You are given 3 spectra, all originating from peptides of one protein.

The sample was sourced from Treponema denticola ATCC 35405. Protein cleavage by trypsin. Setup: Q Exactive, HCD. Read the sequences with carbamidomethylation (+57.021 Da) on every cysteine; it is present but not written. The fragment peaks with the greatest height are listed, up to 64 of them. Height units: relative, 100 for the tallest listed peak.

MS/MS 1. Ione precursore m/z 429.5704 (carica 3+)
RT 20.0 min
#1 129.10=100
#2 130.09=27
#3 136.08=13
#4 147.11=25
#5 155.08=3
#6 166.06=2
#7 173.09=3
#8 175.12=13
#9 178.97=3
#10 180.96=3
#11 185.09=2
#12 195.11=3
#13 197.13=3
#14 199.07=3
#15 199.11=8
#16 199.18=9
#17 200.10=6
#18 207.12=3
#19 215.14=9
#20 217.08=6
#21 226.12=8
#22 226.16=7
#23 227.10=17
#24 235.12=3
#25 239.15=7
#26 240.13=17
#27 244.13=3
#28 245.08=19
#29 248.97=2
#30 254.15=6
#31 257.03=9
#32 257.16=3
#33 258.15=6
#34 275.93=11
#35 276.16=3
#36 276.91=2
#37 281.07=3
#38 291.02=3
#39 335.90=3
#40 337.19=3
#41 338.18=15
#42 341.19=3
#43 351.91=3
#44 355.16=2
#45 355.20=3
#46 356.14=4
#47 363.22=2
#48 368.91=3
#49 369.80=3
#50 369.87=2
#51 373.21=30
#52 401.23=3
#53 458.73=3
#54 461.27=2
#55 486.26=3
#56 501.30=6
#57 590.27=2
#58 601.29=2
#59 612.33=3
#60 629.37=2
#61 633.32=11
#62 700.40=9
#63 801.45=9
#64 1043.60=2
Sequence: KDEITAQKPEK
Match probability: 0.99
Fragment annotation: 129.10 [y1-H2O] | 130.09 [y1-NH3] | 147.11 [y1] | 226.12 [b2-H2O] | 227.10 [b2-NH3] | 235.12 [b4-NH3^2] | 244.13 [b2] | 258.15 [y2-H2O] | 276.16 [y2] | 355.16 [b3-H2O] | 355.20 [y3-H2O] | 356.14 [b3-NH3] | 373.21 [y3] | 401.23 [y7^2] | 486.26 [b4] | 501.30 [y4] | 612.33 [y5-NH3] | 629.37 [y5] | 700.40 [y6] | 801.45 [y7]

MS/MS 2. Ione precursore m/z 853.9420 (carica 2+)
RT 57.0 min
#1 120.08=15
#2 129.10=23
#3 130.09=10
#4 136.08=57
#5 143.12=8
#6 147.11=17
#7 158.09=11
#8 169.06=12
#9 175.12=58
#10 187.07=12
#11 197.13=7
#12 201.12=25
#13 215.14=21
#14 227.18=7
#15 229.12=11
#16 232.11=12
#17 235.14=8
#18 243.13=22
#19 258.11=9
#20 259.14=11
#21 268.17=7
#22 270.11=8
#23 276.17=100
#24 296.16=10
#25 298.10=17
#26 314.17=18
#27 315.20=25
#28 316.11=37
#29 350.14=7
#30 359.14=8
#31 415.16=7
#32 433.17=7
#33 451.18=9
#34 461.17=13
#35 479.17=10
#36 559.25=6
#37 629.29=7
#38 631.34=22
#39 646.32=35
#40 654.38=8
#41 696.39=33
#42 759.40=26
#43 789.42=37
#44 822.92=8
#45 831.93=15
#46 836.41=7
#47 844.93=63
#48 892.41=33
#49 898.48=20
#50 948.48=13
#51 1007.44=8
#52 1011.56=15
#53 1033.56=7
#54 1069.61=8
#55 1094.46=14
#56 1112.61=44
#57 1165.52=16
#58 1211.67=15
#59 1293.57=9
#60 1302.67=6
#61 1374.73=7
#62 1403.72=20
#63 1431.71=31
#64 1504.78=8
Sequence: EGEYVTIRLPSGETR
Match probability: 0.99
Fragment annotation: 136.08 [Imm-Y] | 158.09 [y1-NH3] | 169.06 [b2-H2O] | 175.12 [y1] | 187.07 [b2] | 197.13 [internal-TI-H2O] | 201.12 [internal-VT] | 215.14 [internal-TI] | 259.14 [y2-NH3] | 276.17 [y2] | 298.10 [b3-H2O] | 316.11 [b3] | 350.14 [internal-GEY] | 451.18 [a4] | 461.17 [b4-H2O] | 479.17 [b4] | 629.29 [y6-NH3] | 646.32 [y6] | 696.39 [y12^2] | 759.40 [y7] | 789.42 [y14^2] | 844.93 [precursor-H2O^2] | 898.48 [y8-NH3] | 948.48 [b8] | 1011.56 [y9-NH3] | 1112.61 [y10-NH3] | 1211.67 [y11-NH3] | 1302.67 [b12] | 1374.73 [y12-NH3] | 1403.72 [a13] | 1431.71 [b13]

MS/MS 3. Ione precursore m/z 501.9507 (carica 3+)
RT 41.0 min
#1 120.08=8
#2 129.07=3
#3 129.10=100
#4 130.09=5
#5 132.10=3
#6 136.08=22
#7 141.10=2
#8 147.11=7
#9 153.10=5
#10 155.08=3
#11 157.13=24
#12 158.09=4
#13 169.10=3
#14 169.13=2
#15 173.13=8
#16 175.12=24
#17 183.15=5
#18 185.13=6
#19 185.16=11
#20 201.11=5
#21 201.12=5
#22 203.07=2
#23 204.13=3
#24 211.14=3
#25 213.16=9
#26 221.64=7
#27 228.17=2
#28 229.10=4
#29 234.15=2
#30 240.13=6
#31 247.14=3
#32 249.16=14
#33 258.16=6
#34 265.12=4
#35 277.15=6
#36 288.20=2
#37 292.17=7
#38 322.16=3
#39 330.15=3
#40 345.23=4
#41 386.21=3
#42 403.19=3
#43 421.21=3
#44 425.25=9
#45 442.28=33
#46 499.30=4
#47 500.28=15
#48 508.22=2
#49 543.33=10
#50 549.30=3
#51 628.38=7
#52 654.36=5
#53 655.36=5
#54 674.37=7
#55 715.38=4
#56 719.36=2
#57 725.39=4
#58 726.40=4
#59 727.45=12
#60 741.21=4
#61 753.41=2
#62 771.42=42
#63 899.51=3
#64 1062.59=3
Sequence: ALKEYKPMTPGLR
Match probability: 0.99
Fragment annotation: 136.08 [Imm-Y] | 157.13 [a2] | 158.09 [y1-NH3] | 175.12 [y1] | 185.13 [b2] | 221.64 [y4^2] | 288.20 [y2] | 330.15 [internal-PMT] | 345.23 [y3] | 386.21 [y7^2] | 421.21 [internal-KEY] | 425.25 [y4-NH3] | 442.28 [y4] | 543.33 [y5] | 549.30 [internal-KEYK] | 674.37 [y6] | 753.41 [y7-H2O] | 771.42 [y7] | 899.51 [y8] | 1062.59 [y9]

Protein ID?
Large ribosomal subunit protein uL2 (rplB, Q73PM9).

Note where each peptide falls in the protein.
ALKEYKPMTPGLR (2-14), KDEITAQKPEK (21-31), EGEYVTIRLPSGETR (168-182).

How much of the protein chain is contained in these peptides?
Together they cover 39 out of 276 residues (14%).